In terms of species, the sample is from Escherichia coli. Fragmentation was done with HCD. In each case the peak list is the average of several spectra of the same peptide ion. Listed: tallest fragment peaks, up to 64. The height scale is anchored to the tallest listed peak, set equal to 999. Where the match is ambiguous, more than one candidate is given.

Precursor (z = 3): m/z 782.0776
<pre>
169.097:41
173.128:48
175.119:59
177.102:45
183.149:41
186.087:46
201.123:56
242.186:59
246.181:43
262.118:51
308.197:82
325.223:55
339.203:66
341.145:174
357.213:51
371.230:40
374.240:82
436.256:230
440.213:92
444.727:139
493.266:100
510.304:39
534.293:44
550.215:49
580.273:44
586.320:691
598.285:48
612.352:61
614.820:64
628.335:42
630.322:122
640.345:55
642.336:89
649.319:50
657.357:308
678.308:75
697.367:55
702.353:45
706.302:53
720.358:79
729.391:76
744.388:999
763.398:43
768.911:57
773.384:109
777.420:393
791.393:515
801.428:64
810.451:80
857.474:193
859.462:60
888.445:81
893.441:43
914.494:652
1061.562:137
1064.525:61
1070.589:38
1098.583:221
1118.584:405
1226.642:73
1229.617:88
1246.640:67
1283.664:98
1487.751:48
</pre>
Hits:
#1 LKEYN(deam)AAPPLQGFGISAPDQVK [99%]
Chemical formula: C107H166N26O33
Calculated mass: 2343.2111 Da
Cleavages seen: 17 of 21
Protein's organism: Escherichia coli
Stretches of unproven order: L1-K2, P9-L10, P18-D19, V21-K22
Ion assignments:
mz,ion
744.39,y7
586.32,y5
914.49,y9
791.39,b7
1118.58,y11
777.42,y15²⁺
657.36,y6
436.26,internal-PPLQ
1098.58,b10
857.47,y8
341.15,internal-PDQ
444.73,b8²⁺
1061.56,y10
773.38,b7-H2O
1283.66,b12
440.21,internal-PDQV
642.34,b12²⁺
1229.62,y12-NH3
308.20,internal-PPL
374.24,y3
888.45,b8
720.36,b6
1226.64,b11
1246.64,y12
339.20,internal-PLQ
614.82,y12-H2O²⁺
242.19,b2
768.91,y15-NH3²⁺
201.12,internal-IS
640.35,internal-PPLQGF
262.12,internal-GFG
357.21,y3-NH3
649.32,b5
1487.75,b14
173.13,internal-IS-CO
186.09,internal-QG
534.29,b4
763.40,a7
246.18,y2
169.10,internal-AP
371.23,b3
1070.59,a10